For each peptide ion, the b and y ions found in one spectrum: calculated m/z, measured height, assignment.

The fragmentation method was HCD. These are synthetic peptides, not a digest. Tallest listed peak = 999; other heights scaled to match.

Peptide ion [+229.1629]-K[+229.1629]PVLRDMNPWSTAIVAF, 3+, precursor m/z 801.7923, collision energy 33
166.086 290 y1
237.123 210 y2
294.218 70 b1²⁺
336.192 40 y3
584.384 60 b6²⁺
587.428 80 b1
706.926 130 b8²⁺
755.452 30 b9²⁺
848.492 170 b10²⁺
892.008 130 b11²⁺
942.532 300 b12²⁺
978.050 999 b13²⁺
1034.593 549 b14²⁺
1084.127 110 b15²⁺
1119.645 30 b16²⁺

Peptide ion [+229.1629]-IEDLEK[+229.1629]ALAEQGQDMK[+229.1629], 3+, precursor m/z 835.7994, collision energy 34
343.254 294 b1
376.276 353 y1
472.297 176 b2
507.316 999 y2
587.324 705 b3
593.858 353 b6²⁺
622.343 176 y3
629.376 529 b7²⁺
685.918 705 b8²⁺
700.408 118 b4
721.437 588 b9²⁺
750.402 118 y4
785.958 705 b10²⁺
807.423 470 y5
829.450 235 b5
838.974 294 y11²⁺
849.988 470 b11²⁺
878.498 118 b12²⁺
903.495 59 y12²⁺
935.482 176 y6
942.528 118 b13²⁺
960.037 411 y13²⁺
1000.041 529 b14²⁺
1017.551 59 y14²⁺
1064.524 176 y7
1065.561 118 b15²⁺
1082.072 176 y15²⁺
1135.562 235 y8
1248.646 59 y9
1319.683 59 y10

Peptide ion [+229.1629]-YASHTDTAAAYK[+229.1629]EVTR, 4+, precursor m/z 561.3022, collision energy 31
175.119 330 y1
344.684 460 b4²⁺
375.235 50 y3
393.234 40 b1
395.208 320 b5²⁺
452.722 440 b6²⁺
464.271 120 b2
503.246 140 b7²⁺
504.278 120 y4
512.803 120 y6²⁺
548.322 340 y7²⁺
551.303 619 b3
564.635 60 y13³⁺
574.283 120 b9²⁺
583.840 440 y8²⁺
617.325 120 y15³⁺
619.359 480 y9²⁺
623.325 70 b13³⁺
656.347 80 b14³⁺
669.883 759 y10²⁺
688.362 180 b4
690.030 130 b15³⁺
727.396 999 y11²⁺
777.920 809 y12²⁺

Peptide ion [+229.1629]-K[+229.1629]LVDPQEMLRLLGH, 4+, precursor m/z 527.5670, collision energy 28
156.077 333 y1
213.098 111 y2
400.294 44 b3²⁺
420.250 67 y7²⁺
457.807 999 b4²⁺
557.001 44 b10³⁺
570.363 67 b6²⁺
594.695 44 b11³⁺
595.367 44 y5
597.327 488 y10²⁺
632.390 244 b12³⁺
634.884 133 b7²⁺
651.397 755 b13³⁺
700.405 22 b8²⁺
708.452 44 y6
839.492 22 y7
968.535 22 y8

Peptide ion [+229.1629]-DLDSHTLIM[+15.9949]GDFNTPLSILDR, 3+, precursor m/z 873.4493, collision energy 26
175.119 250 y1
399.203 250 b5²⁺
403.230 250 y3
449.727 999 b6²⁺
506.269 999 b7²⁺
562.811 874 b8²⁺
573.308 375 b3
603.346 125 y5
636.329 999 b9²⁺
664.840 250 b10²⁺
722.353 749 b11²⁺
795.887 375 b12²⁺
797.399 250 b5
804.409 125 y14²⁺
813.483 874 y7
852.909 250 b13²⁺
898.447 125 b6
903.432 500 b14²⁺
914.531 250 y8
1011.531 125 b7
1023.520 125 y18²⁺
1028.573 375 y9
1175.642 250 y10
1347.690 375 y12
1494.726 250 y13

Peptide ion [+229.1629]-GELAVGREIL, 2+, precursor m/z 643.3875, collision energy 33
132.102 50 y1
245.186 100 y2
287.192 90 b1
374.229 20 y3
416.234 340 b2
435.774 20 y8²⁺
456.777 470 b7²⁺
500.295 30 y9²⁺
521.298 609 b8²⁺
529.318 150 b3
577.840 559 b9²⁺
587.351 999 y5
600.355 350 b4
686.420 70 y6
699.424 270 b5
756.445 60 b6
757.457 110 y7
870.541 140 y8
999.583 30 y9

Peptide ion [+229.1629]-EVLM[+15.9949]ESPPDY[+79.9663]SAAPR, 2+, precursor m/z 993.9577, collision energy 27
175.119 40 y1
272.172 509 y2
343.209 120 y3
359.213 260 b1
414.246 40 y4
458.281 320 b2
501.278 70 y5
571.365 290 b3
718.401 160 b4
744.308 440 y6
847.443 300 b5
934.475 849 b6
956.387 90 y8
1031.528 40 b7
1053.440 999 y9
1140.472 320 y10
1243.608 190 b9
1269.515 60 y11
1416.550 140 y12
1529.634 110 y13
1628.703 60 y14
1715.744 140 b13